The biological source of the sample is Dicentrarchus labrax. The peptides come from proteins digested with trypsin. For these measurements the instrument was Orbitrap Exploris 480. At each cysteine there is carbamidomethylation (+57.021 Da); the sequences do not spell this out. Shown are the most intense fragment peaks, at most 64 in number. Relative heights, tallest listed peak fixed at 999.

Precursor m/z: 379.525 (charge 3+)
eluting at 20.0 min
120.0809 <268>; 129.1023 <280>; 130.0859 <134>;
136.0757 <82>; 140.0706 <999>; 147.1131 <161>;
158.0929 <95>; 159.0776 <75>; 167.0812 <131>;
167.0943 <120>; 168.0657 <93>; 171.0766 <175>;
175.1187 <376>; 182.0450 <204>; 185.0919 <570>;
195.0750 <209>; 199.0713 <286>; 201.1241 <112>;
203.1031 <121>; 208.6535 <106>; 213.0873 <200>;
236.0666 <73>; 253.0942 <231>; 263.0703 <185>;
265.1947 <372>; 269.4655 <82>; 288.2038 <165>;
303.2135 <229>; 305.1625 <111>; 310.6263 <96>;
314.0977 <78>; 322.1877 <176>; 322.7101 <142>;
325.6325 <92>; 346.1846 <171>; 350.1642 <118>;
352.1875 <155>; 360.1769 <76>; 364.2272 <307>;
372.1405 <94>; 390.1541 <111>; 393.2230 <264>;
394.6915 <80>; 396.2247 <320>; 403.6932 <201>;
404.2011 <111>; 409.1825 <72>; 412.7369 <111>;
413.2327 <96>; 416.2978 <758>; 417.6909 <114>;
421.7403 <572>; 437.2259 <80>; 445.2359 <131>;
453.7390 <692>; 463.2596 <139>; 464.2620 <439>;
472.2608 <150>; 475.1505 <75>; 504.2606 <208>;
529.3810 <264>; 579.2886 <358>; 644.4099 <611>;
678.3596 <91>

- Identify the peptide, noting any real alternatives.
  ETDM[Oxidation]DIIRK (99%)

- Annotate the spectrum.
  129.10	y1-H2O
130.09	y1-NH3
147.11	y1
203.10	a2
208.65	y3 2+
213.09	b2-H2O
265.19	y4 2+
303.21	y2
322.71	y5 2+
364.23	y6-CH4SO 2+
396.22	y6 2+
416.30	y3
421.74	y7-CH4SO 2+
453.74	y7 2+
472.26	y8-CH4SO 2+
475.15	b4-H2O
504.26	y8 2+
529.38	y4
644.41	y5

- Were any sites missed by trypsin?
  Yes; the enzyme missed 1, after R8.

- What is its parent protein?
  Serpin peptidase inhibitor, clade G (C1 inhibitor), member 1 (serping1, A0A8C4IUI1), residues 92 to 100.